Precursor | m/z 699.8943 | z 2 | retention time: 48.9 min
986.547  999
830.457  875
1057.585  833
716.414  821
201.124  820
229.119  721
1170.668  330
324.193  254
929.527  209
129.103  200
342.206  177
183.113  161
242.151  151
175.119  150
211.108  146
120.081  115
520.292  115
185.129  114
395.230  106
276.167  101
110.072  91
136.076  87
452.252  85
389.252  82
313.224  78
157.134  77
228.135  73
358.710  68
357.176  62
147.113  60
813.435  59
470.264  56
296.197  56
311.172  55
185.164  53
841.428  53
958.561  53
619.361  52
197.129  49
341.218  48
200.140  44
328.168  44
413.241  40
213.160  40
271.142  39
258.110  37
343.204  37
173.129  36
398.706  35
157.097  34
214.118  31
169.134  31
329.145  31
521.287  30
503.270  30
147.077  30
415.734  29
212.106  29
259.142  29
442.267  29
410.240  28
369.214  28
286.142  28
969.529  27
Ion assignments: 175.119 [y1], 276.167 [y2], 389.252 [y3], 520.292 [y4], 619.361 [y5], 716.414 [y6], 358.710 [y6++], 830.457 [y7], 415.734 [y7++], 929.527 [y8], 986.547 [y9], 1057.585 [y10], 1170.668 [y11], 229.119 [b2], 342.206 [b3], 413.241 [b4], 470.264 [b5], 259.142 [y2-NH3], 503.270 [y4-NH3], 813.435 [y7-NH3], 969.529 [y9-NH3], 211.108 [b2-H2O], 324.193 [b3-H2O], 395.230 [b4-H2O], 452.252 [b5-H2O], 201.124 [a2], 442.267 [a5], 129.103 [int(GV-CO)], 157.097 [int(GV)], 157.134 [int(LA-CO)], 169.134 [int(PV-CO)], 185.129 [int(LA)], 185.164 [int(VL-CO)], 197.129 [int(PV)], 213.160 [int(VL)], 214.118 [int(VN)], 228.135 [int(AGV)], 242.151 [int(LAG)], 271.142 [int(GVN)], 311.172 [int(VNP)], 328.168 [int(PVM)], 341.218 [int(VLAG)], 410.240 [int(VNPV)]
Match: EVLAGVNPVMITR - 0.99
Modifications: none
Elemental formula: C61H107N17O18S
Theoretical neutral mass: 1397.7701 Da
Share of listed intensity explained: 88%
Bond coverage: 11 of 12
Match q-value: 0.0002

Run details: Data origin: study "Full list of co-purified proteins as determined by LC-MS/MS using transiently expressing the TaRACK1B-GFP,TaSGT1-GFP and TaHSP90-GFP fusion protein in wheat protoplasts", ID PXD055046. The sample material stems from Triticum aestivum. GFP-tagged wheat proteins TaRACK1B, TaSGT1 and TaHSP90 were transiently expressed in wheat protoplasts and immunoprecipitated to identify their co-purifying interacting proteins by LC-MS/MS. Each run holds the pull-down of one bait protein. Digested with trypsin. Fragmentation was carried out by HCD.